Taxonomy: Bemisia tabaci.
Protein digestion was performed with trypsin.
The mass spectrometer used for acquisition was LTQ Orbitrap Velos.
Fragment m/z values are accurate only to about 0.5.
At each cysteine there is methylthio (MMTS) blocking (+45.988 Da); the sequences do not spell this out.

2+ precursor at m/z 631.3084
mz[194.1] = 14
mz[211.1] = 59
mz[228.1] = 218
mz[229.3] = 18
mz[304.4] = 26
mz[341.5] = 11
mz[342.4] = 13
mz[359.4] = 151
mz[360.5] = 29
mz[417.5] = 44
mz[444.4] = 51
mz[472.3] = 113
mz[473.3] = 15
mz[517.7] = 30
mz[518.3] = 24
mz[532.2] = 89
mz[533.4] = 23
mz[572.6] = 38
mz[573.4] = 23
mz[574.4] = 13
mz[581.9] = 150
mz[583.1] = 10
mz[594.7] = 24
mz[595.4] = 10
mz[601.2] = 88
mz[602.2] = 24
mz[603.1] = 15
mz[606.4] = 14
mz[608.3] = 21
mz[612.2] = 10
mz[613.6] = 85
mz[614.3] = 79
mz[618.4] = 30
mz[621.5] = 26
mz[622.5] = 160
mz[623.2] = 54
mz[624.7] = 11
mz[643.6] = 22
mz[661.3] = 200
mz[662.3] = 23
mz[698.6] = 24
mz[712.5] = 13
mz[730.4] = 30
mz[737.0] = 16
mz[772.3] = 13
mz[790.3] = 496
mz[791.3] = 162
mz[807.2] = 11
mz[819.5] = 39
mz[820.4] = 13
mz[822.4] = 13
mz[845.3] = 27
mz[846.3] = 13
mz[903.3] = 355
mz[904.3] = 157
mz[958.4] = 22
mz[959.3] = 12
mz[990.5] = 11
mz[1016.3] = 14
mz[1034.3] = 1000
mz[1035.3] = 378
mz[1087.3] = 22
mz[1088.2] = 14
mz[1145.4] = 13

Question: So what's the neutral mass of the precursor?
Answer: Result 1260.602 Da; calc: (m/z − 1.00728) × 2.

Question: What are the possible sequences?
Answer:
- VQMIEEDLER [near certain, 99%]

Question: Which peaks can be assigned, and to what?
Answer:
m/z 211.1: b2-NH3
m/z 228.1: b2
m/z 359.4: b3
m/z 360.5: b3 13C
m/z 444.4: a4
m/z 472.3: b4
m/z 473.3: b4 13C
m/z 517.7: y8²⁺
m/z 532.2: y4
m/z 533.4: y4 13C
m/z 581.9: y9²⁺
m/z 601.2: b5
m/z 602.2: b5 13C
m/z 622.5: precursor-H2O²⁺
m/z 661.3: y5
m/z 662.3: y5 13C
m/z 730.4: b6
m/z 790.3: y6
m/z 791.3: y6 13C
m/z 845.3: b7
m/z 846.3: b7 13C
m/z 903.3: y7
m/z 904.3: y7 13C
m/z 958.4: b8
m/z 959.3: b8 13C
m/z 1034.3: y8
m/z 1035.3: y8 13C
m/z 1087.3: b9
m/z 1088.2: b9 13C

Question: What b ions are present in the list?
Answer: b2, b3, b4, b5, b6, b7, b8 and b9.